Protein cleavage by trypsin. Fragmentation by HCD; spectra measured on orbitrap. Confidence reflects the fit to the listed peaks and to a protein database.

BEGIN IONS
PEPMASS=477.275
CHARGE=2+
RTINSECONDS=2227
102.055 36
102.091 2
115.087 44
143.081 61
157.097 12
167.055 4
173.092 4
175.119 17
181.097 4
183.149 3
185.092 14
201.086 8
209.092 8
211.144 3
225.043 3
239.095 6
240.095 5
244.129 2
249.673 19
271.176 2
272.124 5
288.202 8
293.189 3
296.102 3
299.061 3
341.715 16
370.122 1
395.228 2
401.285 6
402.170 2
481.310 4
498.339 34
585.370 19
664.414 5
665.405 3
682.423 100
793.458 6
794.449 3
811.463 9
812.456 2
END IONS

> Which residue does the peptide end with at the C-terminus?
R = arginine.

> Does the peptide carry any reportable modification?
None.

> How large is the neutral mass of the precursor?
Using (m/z − 1.00728) × 2, the mass is 952.535 Da.

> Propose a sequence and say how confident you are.
AAEPSPLLR
ID confidence: 99%

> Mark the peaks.
682.42 y6, 143.08 b2, 115.09 a2, 102.06 imm(E), 498.34 y4, 585.37 y5, 249.67 y4^2, 175.12 y1, 341.72 y6^2, 185.09 internal-PS, 157.10 internal-PS-CO, 811.46 y7, 288.20 y2, 201.09 internal-AE, 793.46 y7-H2O, 401.29 y3, 272.12 b3, 664.41 y6-H2O, 481.31 y4-NH3, 173.09 internal-AE-CO, 293.19 y5^2, 211.14 internal-PL, 183.15 internal-PL-CO, 395.23 internal-PSPL, 271.18 y2-NH3, 244.13 a3

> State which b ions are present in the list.
b2 and b3.

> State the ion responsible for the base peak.
The m/z 682.423 peak is y6, meaning the last 6 residues (PSPLLR), charge 1+.